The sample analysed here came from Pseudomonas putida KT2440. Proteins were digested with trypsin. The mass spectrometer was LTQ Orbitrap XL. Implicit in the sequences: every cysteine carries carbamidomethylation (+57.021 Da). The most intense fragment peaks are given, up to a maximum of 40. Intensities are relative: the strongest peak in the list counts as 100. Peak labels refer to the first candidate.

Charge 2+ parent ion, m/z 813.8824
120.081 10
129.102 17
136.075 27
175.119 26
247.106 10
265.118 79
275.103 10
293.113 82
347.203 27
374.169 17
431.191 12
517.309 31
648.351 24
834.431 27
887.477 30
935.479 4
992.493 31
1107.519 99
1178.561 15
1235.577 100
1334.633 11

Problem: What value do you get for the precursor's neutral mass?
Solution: Neutral mass: 1625.750 Da; formula: (m/z − 1.00728) × 2.

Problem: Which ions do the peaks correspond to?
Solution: 136.075: immonium Y; 175.119: y1; 265.118: a2; 275.103: b2-H2O; 293.113: b2; 347.203: y3; 374.169: b3-H2O; 431.191: b4-H2O; 517.309: y5; 648.351: y6; 834.431: y7; 935.479: y8; 992.493: y9; 1107.519: y10; 1178.561: y11; 1235.577: y12; 1334.633: y13

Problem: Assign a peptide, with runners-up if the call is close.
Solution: EYVGAN(deam)GTWMGITAR (0.99)